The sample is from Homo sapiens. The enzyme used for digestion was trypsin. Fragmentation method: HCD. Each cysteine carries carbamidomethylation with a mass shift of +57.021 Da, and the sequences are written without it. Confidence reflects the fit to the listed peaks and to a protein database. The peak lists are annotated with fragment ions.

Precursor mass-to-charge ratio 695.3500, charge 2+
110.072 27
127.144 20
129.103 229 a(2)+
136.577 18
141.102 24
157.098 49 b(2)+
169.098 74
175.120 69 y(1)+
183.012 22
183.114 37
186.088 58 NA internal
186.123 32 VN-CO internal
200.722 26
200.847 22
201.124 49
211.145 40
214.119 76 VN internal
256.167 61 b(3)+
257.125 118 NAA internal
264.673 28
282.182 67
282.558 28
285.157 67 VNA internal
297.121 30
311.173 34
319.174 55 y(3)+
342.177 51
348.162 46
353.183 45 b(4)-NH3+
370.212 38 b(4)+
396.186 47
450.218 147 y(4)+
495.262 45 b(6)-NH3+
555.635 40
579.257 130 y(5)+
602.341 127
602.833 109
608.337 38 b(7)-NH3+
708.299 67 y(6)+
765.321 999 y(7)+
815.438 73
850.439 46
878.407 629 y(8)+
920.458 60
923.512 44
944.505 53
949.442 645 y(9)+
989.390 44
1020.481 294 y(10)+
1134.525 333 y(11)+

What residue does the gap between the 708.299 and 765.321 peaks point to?
A difference of 57.022 is observed; it matches glycine (G), residue mass 57.021.

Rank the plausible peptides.
GVVNAALGQ[Deamidated]EMGSR 0.90

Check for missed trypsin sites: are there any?
No missed cleavages.

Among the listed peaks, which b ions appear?
b2, b3 and b4.